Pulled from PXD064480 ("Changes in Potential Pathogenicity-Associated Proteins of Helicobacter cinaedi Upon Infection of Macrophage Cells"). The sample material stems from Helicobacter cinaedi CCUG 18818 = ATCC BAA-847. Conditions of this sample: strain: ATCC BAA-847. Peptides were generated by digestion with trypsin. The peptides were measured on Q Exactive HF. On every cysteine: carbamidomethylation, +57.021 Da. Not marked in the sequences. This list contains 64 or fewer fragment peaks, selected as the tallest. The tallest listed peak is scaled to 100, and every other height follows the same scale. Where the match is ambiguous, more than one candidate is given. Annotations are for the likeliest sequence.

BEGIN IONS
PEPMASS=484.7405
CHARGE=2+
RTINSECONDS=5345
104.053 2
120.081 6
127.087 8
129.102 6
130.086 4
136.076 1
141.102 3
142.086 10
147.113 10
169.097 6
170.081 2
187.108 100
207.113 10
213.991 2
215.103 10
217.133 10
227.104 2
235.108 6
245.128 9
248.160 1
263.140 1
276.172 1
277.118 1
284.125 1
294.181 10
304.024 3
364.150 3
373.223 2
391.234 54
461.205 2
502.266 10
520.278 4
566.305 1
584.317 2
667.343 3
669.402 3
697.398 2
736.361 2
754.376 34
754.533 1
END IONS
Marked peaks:
y1 147.113
y2 294.181
y3 391.234
y4 520.278
y5 667.343
y6 754.376
b2 215.103
y1-18 129.102
y1-17 130.086
y2-18 276.172
y3-18 373.223
y4-18 502.266
y6-18 736.361
b3-18 284.125
a2 187.108
int SF-28 207.113
int PF-28 217.133
int EP 227.104
int SF 235.108
int PF 245.128
int FE 277.118
int SFE 364.150
int SFEP 461.205
Imm-F 120.081
Rank 1: DVSFEPFK
Estimated confidence: 99%
Other contenders: -
Mods: none | Calculated mass: 967.4651 Da | Precursor error: +1.4 ppm | Explained intensity: 86% | Protein match: Glycine--tRNA ligase beta subunit (glyS, A0AAI8MLD1) | Position in protein: 197-204 | Protein's organism: Helicobacter cinaedi | Neutral mass: 967.466 Da | Residues whose order the peaks leave open: D1-V2